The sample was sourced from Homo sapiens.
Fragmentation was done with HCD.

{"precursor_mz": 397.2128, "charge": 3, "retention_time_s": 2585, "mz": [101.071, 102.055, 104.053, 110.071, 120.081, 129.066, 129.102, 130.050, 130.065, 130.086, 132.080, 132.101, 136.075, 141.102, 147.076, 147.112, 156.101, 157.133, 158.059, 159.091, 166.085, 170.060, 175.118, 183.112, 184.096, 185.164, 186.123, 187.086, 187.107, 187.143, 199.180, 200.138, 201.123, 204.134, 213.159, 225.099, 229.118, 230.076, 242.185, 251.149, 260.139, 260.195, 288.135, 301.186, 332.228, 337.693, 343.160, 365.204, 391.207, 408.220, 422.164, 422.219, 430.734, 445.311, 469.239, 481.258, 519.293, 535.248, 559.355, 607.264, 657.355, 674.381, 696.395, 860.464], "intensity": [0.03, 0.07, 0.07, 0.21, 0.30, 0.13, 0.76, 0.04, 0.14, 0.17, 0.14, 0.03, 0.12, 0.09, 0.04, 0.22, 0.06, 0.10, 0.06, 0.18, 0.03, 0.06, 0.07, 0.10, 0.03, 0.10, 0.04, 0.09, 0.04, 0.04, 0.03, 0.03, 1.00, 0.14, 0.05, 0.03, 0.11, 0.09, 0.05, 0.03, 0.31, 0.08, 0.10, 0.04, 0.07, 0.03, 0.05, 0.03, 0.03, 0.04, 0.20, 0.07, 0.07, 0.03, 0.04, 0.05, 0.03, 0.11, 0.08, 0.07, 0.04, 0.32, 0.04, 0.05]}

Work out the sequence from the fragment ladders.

At charge 3+, a precursor m/z of 397.2128 gives a neutral mass of 1188.617 Da.

y fragments, read from the C-terminus, starting with one water and one proton (19.018):
y1 147.112: +128.094 = K
y2 204.134: +57.022 = G
y3 332.228: +128.094 = K
y4 445.311: +113.083 = L/I
y5 559.355: +114.044 = N
y6 674.381: +115.026 = D
y7 860.464: +186.083 = W
Subtracting the last y ion from MH+: 329.16 = a gap of unknown composition

Partial sequence: (329.16 Da)WDNLKGK. I and L are not distinguished.

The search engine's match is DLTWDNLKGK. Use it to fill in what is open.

DLT weighs 329.159, for the gap of 329.16.
The peptide's calculated mass is 1188.614 Da.

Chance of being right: 99%
Marked peaks: 147.11 -> y1, 204.13 -> y2, 332.23 -> y3, 445.31 -> y4, 559.36 -> y5, 674.38 -> y6, 337.69 -> y6 2+, 860.46 -> y7, 430.73 -> y7 2+, 481.26 -> y8 2+, 229.12 -> b2, 129.10 -> y1-H2O, 130.09 -> y1-NH3, 186.12 -> y2-H2O, 187.11 -> y2-NH3, 657.36 -> y6-NH3, 422.22 -> y7-NH3 2+, 201.12 -> a2, 391.21 -> prec-H2O 3+, 343.16 -> int DNL, 159.09 -> imm W